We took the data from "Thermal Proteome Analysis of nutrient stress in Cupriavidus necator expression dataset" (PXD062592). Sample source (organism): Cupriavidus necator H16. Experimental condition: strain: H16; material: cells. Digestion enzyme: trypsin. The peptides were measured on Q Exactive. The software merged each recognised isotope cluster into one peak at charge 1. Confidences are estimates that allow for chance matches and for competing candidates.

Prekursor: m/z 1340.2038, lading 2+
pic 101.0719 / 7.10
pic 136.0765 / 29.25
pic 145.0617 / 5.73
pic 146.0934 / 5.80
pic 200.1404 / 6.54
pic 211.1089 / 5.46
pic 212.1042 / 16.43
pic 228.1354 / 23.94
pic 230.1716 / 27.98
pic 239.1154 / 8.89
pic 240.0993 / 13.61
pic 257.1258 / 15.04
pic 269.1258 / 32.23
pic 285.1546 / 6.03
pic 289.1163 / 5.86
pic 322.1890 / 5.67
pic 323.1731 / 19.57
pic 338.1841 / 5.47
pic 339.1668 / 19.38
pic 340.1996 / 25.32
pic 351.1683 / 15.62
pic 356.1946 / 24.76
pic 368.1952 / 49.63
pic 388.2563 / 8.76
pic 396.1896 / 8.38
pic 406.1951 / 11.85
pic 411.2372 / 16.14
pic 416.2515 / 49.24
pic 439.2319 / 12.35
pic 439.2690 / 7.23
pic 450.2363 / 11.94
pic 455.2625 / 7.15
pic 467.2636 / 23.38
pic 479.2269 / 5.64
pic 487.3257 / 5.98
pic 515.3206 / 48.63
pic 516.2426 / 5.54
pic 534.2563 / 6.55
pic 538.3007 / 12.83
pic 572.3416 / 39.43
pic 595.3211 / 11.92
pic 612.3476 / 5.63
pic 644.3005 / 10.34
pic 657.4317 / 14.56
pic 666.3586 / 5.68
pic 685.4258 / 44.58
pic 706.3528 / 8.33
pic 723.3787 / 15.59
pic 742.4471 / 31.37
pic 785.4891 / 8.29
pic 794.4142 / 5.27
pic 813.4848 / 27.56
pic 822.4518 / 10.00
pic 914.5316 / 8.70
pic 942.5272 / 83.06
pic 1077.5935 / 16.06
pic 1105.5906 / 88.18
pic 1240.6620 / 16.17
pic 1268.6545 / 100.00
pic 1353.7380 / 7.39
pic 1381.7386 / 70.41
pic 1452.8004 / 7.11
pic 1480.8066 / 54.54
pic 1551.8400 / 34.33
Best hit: (+229.16)-WVGIGAEYYLVAPNGVVQQVGSGS
Conf.: almost certain
Modifications: a TMT 6/10/11-plex tag on the N-terminus; Intensity explained: 81%; Backbone bonds with an ion: 14 of 23; Source protein: Hypothetical membrane associated protein (H16_A0407, Q0KEL4); Observed mass: 2678.393 Da
Peak labels: b9 = 1268.6545, b8 = 1105.5906, b7 = 942.5272, b10 = 1381.7386, b11 = 1480.8066, internal PNGV = 368.1952, b1 = 416.2515, b2 = 515.3206, b4 = 685.4258, b3 = 572.3416, b12 = 1551.8400, internal PNG = 269.1258, b5 = 742.4471, imm Y = 136.0765, whole tag = 230.1716, b6 = 813.4848, internal VQQ = 356.1946, internal VQ = 228.1354, internal PNGVV = 467.2636, internal PN = 212.1042, a9 = 1240.6620, a8 = 1077.5935, internal QQ = 257.1258, a4 = 657.4317, internal PNGVVQ = 595.3211, y5 = 406.1951, y7-H2O = 644.3005, a1 = 388.2563, a7 = 914.5316, a6 = 785.4891, a10 = 1353.7380, internal VVQQ = 455.2625, imm Q = 101.0719, y6 = 534.2563, internal VQ-CO = 200.1404, internal QVG = 285.1546, a2 = 487.3257, y4-H2O = 289.1163, y2-H2O = 145.0617, y6-H2O = 516.2426